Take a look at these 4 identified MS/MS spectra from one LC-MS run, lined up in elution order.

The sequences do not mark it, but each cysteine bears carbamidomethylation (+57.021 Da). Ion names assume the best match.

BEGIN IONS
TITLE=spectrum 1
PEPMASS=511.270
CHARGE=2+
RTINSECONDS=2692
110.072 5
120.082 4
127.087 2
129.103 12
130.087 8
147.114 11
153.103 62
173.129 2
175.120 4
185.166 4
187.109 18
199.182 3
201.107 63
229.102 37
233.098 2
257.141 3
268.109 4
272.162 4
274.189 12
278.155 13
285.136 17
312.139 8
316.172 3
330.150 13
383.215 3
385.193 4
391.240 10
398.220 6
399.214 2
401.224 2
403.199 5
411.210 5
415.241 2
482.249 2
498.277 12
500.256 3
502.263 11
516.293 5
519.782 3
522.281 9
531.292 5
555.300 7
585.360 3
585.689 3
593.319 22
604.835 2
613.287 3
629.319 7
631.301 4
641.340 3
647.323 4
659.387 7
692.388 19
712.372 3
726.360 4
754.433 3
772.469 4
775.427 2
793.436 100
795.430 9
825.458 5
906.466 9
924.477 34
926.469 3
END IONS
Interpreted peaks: 129.103 y1-H2O, 130.087 y1-NH3, 147.114 y1, 201.107 a2, 229.102 b2, 233.098 internal-MT, 272.162 internal-TVA, 278.155 y2, 312.139 b3-H2O, 316.172 internal-AML, 330.150 b3, 391.240 y3, 411.210 b4-H2O, 415.241 internal-VAML, 482.249 b5-H2O, 500.256 b5, 502.263 precursor-H2O++, 522.281 y4, 593.319 y5, 613.287 b6-H2O, 631.301 b6, 692.388 y6, 775.427 y7-H2O, 793.436 y7, 906.466 y8-H2O, 924.477 y8
First choice: PMTVAMLMK
How sure: confident
Other possibilities: none
Formula: C44H80N10O11S3
Cleavages seen: 8 of 8
Residues the ladder does not order: none

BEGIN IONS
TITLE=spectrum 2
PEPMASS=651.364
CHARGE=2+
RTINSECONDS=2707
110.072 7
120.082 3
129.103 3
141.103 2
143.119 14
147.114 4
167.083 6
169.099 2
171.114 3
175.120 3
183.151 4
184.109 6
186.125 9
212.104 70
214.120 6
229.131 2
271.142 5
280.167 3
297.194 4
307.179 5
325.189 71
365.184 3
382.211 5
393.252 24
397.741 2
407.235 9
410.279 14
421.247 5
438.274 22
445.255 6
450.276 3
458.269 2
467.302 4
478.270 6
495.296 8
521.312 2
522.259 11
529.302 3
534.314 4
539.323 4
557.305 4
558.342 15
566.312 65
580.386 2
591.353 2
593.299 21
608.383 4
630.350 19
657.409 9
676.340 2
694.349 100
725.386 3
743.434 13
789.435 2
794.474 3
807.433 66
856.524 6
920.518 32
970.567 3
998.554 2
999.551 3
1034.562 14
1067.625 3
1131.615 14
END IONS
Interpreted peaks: 129.103 y1-H2O, 143.119 a2, 147.114 y1, 171.114 b2, 184.109 internal-PN-CO, 212.104 internal-PN, 325.189 internal-IPN, 365.184 b4-NH3, 382.211 b4, 407.235 y3, 438.274 internal-IPNL, 467.302 a5, 478.270 b5-NH3, 495.296 b5, 522.259 y4, 529.302 y5-CH4SO, 534.314 y10-CH4SO++, 539.323 internal-PNLIT, 557.305 y10-H2O++, 566.312 y10++, 580.386 a6, 591.353 b6-NH3, 593.299 y5, 608.383 b6, 630.350 y6-CH4SO, 676.340 y6-H2O, 694.349 y6, 743.434 y7-CH4SO, 807.433 y7, 856.524 y8-CH4SO, 920.518 y8, 970.567 y9-CH4SO, 1034.562 y9, 1131.615 y10
First choice: GIPNLITADM[Oxidation]IK
How sure: confident
Other possibilities: none
Formula: C57H100N14O18S
Cleavages seen: 9 of 11
Residues the ladder does not order: G1-I2, M10-I11

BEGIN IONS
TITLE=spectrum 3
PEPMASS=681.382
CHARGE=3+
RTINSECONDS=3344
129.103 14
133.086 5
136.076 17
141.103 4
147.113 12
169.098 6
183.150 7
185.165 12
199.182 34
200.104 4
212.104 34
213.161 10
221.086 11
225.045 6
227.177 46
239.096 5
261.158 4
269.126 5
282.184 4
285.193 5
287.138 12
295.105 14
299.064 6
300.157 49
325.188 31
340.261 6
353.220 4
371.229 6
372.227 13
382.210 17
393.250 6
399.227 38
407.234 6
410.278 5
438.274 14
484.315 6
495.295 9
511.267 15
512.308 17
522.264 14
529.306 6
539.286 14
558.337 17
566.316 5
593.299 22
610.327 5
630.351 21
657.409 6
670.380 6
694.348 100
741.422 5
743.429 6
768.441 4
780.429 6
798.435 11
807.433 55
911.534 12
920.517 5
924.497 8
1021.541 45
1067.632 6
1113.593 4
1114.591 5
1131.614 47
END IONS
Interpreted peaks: 129.103 y1-H2O, 147.113 y1, 185.165 internal-IV-CO, 199.182 internal-LI-CO, 200.104 internal-AAG, 212.104 internal-PN, 213.161 internal-IV, 227.177 internal-LI, 287.138 internal-SAAG, 300.157 b3, 325.188 internal-IPN, 371.229 a4, 382.210 internal-GIPN, 399.227 b4, 407.234 y3, 438.274 internal-IPNL, 484.315 a5, 512.308 b5, 522.264 y4, 566.316 y10++, 593.299 y5, 630.351 y6-CH4SO, 670.380 b7, 694.348 y6, 741.422 b8, 743.429 y7-CH4SO, 780.429 b9-H2O, 798.435 b9, 807.433 y7, 920.517 y8, 1114.591 y10-NH3, 1131.614 y10
First choice: ADIVISAAGIPNLITADM[Oxidation]IK
How sure: confident
Other possibilities: none
Formula: C90H156N22O29S
Cleavages seen: 14 of 19
Residues the ladder does not order: A1-I3, S6-A7, P11-N12, M18-I19

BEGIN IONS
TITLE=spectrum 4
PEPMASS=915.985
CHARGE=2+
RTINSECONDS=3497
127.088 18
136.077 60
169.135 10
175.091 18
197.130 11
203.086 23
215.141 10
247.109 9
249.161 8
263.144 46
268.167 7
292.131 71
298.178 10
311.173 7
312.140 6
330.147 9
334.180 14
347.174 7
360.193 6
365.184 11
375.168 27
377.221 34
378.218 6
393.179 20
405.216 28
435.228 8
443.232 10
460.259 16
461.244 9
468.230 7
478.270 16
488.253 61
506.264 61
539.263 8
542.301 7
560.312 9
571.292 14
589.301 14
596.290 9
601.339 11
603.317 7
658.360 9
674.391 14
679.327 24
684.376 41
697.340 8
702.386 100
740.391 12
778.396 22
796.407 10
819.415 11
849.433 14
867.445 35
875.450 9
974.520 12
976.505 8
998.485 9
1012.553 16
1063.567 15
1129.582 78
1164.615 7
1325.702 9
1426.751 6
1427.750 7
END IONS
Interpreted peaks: 136.077 imm. Y, 169.135 internal-PV-CO, 175.091 internal-AM-CO, 197.130 internal-PV, 203.086 internal-AM, 215.141 internal-IT, 263.144 y2, 292.131 b3, 298.178 internal-TPV, 311.173 internal-VPGG, 334.180 y3, 377.221 a4, 405.216 b4, 435.228 internal-GYIT, 478.270 a5, 488.253 b5-H2O, 506.264 b5, 603.317 b6, 674.391 a7, 684.376 b7-H2O, 702.386 b7, 819.415 y8, 1012.553 b11, 1129.582 y12, 1325.702 y14, 1426.751 y15, 1427.750 y15 isotope
First choice: AGYITPVPGGVGPMTVAML
How sure: probable
Other possibilities: none
Formula: C83H135N19O23S2
Cleavages seen: 8 of 18
Residues the ladder does not order: A1-Y3, P8-V11, G12-V16, M18-L19

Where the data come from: The sample was prepared from Homo sapiens. Fragmentation: HCD.